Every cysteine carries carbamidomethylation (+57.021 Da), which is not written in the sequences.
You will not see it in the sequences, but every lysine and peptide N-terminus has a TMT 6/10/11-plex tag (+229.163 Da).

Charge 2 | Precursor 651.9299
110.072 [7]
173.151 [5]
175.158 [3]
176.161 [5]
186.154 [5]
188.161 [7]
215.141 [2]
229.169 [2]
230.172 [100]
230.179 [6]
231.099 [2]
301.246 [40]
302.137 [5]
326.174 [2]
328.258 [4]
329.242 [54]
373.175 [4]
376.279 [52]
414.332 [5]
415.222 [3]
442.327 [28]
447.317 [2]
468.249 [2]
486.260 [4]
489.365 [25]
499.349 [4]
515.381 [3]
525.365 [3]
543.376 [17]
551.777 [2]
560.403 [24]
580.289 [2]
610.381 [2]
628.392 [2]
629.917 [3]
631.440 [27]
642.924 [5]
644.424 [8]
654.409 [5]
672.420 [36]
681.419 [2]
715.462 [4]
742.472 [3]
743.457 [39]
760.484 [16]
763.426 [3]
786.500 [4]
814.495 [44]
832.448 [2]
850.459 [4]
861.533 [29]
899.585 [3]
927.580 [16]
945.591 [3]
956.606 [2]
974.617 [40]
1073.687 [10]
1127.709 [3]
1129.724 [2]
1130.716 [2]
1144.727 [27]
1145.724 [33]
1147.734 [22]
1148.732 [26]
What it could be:
1) VLTEAAIK - 99%
Elemental formula: C54[13C]8H109N11[15N]2O16; Theoretical neutral mass: 1301.8324 Da; Error: +9.8 ppm; Explained intensity: 76%; Bond coverage: 7 of 7; Protein match: DNA-directed RNA polymerase subunit beta' (rpoC, Q250N9); Location: 1105-1112; Neutral mass: 1301.845 Da; Residues whose order the peaks leave open: none
Assigned peaks:
  215.14 int(LT)
  230.17 tag ion
  231.10 int(TE)
  301.25 a1
  302.14 int(TEA)
  329.24 b1
  373.18 int(TEAA)
  376.28 y1
  414.33 a2
  415.22 int(LTEA)
  442.33 b2
  489.37 y2
  515.38 a3
  525.37 b3-H2O
  543.38 b3
  560.40 y3
  631.44 y4
  642.92 precursor-H2O²⁺
  644.42 a4
  654.41 b4-H2O
  672.42 b4
  715.46 a5
  742.47 y5-H2O
  743.46 b5
  760.48 y5
  786.50 a6
  814.50 b6
  861.53 y6
  899.59 a7
  927.58 b7
  956.61 y7-H2O
  974.62 y7

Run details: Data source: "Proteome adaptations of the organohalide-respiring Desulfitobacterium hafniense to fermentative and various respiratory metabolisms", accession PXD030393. Sample species: Desulfitobacterium hafniense DCB-2. Sample details: strain: DCB-2; material: cells; extract: OFF-Gel peptide fraction; fraction: 05. The peptides come from proteins digested with trypsin. The fragmentation method was HCD, and the measurements were made on Orbitrap Fusion Lumos.